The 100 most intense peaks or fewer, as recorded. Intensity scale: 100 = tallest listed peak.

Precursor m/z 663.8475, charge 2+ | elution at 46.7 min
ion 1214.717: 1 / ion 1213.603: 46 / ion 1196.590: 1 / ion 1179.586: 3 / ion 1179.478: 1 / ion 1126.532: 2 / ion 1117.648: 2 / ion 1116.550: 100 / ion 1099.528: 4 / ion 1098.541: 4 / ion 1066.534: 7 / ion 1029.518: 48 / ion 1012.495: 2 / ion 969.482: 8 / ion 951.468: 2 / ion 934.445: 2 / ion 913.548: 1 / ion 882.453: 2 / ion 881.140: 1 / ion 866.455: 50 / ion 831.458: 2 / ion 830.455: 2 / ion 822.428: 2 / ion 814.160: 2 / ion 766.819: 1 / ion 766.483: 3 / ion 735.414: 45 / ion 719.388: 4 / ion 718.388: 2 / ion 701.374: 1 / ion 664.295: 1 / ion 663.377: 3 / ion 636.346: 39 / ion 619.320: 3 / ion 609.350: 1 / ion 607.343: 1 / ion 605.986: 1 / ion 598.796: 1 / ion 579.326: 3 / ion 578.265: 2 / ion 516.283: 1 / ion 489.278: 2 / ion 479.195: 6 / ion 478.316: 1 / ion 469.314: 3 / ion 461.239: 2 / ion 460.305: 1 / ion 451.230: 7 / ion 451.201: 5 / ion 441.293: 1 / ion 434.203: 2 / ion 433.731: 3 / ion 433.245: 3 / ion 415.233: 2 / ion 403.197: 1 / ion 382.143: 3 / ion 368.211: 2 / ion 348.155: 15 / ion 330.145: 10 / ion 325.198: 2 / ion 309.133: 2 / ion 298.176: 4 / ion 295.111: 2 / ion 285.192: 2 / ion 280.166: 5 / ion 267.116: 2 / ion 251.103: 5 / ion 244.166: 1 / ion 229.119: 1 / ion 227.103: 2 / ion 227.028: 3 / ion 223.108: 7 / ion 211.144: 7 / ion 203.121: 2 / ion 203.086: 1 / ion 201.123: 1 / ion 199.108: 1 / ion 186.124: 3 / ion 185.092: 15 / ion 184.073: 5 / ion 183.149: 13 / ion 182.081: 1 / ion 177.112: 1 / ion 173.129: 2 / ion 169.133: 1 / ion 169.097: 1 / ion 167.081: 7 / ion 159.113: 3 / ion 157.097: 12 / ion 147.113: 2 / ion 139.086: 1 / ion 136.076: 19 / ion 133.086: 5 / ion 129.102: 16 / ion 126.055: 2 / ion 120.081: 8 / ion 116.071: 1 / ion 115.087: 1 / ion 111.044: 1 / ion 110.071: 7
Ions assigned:
- y3, 451.230
- y4, 579.326
- y5, 636.346
- y6, 735.414
- y6++, 368.211
- y7, 866.455
- y7++, 433.731
- y8, 1029.518
- y9, 1116.550
- y10, 1213.603
- b2, 211.144
- b3, 298.176
- b4, 461.239
- y3-NH3, 434.203
- y5-NH3, 619.320
- y6-NH3, 718.388
- y8-NH3, 1012.495
- y9-H2O, 1098.541
- y9-NH3, 1099.528
- y10-NH3++, 598.796
- b3-H2O, 280.166
- a2, 183.149
- a4, 433.245
- internal VG-CO, 129.102
- internal VG, 157.097
- internal PS-H2O, 167.081
- internal PS, 185.092
- internal GK, 186.124
- internal SY-CO, 223.108
- internal SY, 251.103
- internal YM-CO, 267.116
- internal VGK, 285.192
- internal YM, 295.111
- internal PSY-H2O, 330.145
- internal PSY, 348.155
- internal SYM, 382.143
- internal VGKR, 441.293
- internal YMVG, 451.201
- internal PSYM, 479.195
- internal PSYMV, 578.265
- F immonium, 120.081
- Y immonium, 136.076
ID: LPSYMVGKREF
Confidence in the match: almost certain
Molecular formula: C61H95N15O16S; Calculated monoisotopic mass: 1325.6802 Da; Precursor error: +0.2 ppm; Cleavages seen: 8 of 10; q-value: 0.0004; Protein's organism: Homo sapiens; Neutral mass: 1325.680 Da; Order taken from the database: R9-F11

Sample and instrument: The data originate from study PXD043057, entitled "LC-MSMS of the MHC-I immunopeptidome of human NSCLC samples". The specimen is from Homo sapiens. The sample: material: lung tumor tissue; clinical group: non-small cell lung carcinoma; extract: MHC class I immunoprecipitation (W6/32), eluted peptides. Sample preparation did not include digestion with a protease. Instrument: orbitrap.